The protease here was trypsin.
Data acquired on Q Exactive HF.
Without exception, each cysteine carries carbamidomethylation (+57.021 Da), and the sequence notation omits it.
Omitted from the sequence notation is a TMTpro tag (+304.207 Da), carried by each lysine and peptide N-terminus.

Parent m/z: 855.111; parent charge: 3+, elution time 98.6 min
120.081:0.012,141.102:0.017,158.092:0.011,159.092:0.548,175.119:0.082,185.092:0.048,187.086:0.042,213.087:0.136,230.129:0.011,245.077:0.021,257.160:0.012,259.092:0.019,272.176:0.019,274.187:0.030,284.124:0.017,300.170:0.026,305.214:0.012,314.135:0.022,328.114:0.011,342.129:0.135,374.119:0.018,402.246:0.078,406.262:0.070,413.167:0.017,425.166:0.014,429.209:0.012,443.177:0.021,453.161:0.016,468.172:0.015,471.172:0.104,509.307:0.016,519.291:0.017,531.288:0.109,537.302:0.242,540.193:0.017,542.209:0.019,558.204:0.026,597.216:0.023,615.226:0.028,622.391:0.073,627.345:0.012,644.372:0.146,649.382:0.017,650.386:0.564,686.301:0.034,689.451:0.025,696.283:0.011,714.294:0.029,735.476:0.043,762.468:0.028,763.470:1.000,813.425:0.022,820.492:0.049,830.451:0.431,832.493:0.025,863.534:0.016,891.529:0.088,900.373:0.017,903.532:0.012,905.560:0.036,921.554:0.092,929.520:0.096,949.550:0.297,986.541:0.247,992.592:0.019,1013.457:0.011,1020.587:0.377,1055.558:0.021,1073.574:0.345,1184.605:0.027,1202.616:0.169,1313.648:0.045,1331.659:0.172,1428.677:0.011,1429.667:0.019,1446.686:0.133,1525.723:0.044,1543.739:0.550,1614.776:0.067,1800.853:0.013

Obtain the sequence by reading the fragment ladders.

Converting the precursor at m/z 855.111 (3+) to neutral mass gives 2562.311 Da.

y ladder as read from the C-terminus, with water plus a proton (19.018) as the base:
y1 175.119: +156.101 = R
y2 274.187: +99.068 = V
y3 402.246: +128.059 = Q
y4 531.288: +129.042 = E
y5 644.372: +113.084 = L/I
y6 830.451: +186.079 = W
y7 929.520: +99.069 = V
y8 986.541: +57.021 = G
y9 1073.574: +87.033 = S
y10 1202.616: +129.042 = E
y11 1331.659: +129.043 = E
y12 1446.686: +115.027 = D
y13 1543.739: +97.053 = P
y14 1614.776: +71.037 = A
y15 1800.853: +186.077 = W
From: last y ion; to: whole peptide (MH+); difference: 762.47 = a gap, left open

Reading the b ions from the N-terminus, with a proton (1.007) as the start:
b1 406.262: +405.255 = T with the terminal +304.21
b2 537.302: +131.040 = M
b3 650.386: +113.084 = L/I
b4 763.470: +113.084 = L/I
b5 949.550: +186.080 = W
b6 1020.587: +71.037 = A

The match is TMILWAPDEESGVWLEQVR (calculated mass 2562.311 Da). Telling L from I takes more than these masses.

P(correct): 0.99
Peak labels:
175.119,y1
274.187,y2
402.246,y3
531.288,y4
644.372,y5
830.451,y6
929.520,y7
986.541,y8
1073.574,y9
1202.616,y10
1331.659,y11
1446.686,y12
1543.739,y13
1614.776,y14
1800.853,y15
406.262,b1
537.302,b2
650.386,b3
763.470,b4
949.550,b5
1020.587,b6
158.092,y1-NH3
257.160,y2-NH3
627.345,y5-NH3
813.425,y6-NH3
1055.558,y9-H2O
1184.605,y10-H2O
1313.648,y11-H2O
1428.677,y12-H2O
1429.667,y12-NH3
1525.723,y13-H2O
519.291,b2-H2O
509.307,a2
622.391,a3
735.476,a4
921.554,a5
992.592,a6
185.092,internal PD-CO
213.087,internal PD
245.077,internal DE
259.092,internal EE
272.176,internal LW-CO
284.124,internal APD
300.170,internal LW
342.129,internal PDE
374.119,internal DEE
413.167,internal APDE
471.172,internal PDEE
558.204,internal PDEES
615.226,internal PDEESG
159.092,immonium W
305.214,cleaved tag